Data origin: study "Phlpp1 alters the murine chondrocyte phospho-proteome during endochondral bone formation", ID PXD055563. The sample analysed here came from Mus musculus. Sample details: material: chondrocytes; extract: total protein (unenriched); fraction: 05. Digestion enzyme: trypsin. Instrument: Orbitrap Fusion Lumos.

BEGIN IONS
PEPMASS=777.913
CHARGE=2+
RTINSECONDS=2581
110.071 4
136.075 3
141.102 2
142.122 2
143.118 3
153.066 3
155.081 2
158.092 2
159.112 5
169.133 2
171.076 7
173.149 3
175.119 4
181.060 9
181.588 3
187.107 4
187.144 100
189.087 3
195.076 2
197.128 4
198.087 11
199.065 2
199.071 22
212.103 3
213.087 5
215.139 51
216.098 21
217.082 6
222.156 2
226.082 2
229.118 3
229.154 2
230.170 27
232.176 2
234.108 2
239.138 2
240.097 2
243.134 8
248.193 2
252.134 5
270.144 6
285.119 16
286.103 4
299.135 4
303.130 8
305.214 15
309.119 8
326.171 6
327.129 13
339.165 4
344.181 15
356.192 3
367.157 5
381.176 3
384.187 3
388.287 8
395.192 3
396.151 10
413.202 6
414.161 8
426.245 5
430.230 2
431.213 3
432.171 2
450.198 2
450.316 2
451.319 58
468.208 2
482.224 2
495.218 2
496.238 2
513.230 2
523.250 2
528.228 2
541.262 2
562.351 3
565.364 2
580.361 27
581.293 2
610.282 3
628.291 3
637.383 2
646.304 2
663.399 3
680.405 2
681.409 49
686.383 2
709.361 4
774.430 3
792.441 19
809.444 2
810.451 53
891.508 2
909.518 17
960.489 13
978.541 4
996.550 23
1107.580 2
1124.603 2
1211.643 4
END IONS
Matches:
#1 TLESQSVETEK[TMTpro] [99%]
Elemental formula: C59[13C]7H112N14[15N]2O26; Backbone bonds with an ion: 9 of 10; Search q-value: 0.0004; Stretches of unproven order: T1-L2
Labelled peaks:
int. SV-CO	159.112
int. SV	187.107
a2+	187.144
int. ES-CO	189.087
b2-H2O+	197.128
int. SQ-H2O	198.087
int. ES-H2O	199.071
b2+	215.139
int. SQ	216.098
int. ES	217.082
int. VE	229.118
int. LE	243.134
int. SQS-H2O	285.119
int. SQS	303.130
cleaved tag	305.214
b3-H2O+	326.171
b3+	344.181
b4-H2O+	413.202
b4+	431.213
int. ESQS	432.171
y1+	451.319
b5-H2O+	541.262
y2-H2O+	562.351
y2+	580.361
b6-H2O+	628.291
b6+	646.304
y3-H2O+	663.399
y3+	681.409
y4-H2O+	792.441
y4+	810.451
y5-H2O+	891.508
y5+	909.518
y6-H2O+	978.541
y6+	996.550
y7-NH3+	1107.580
y7+	1124.603
y8+	1211.643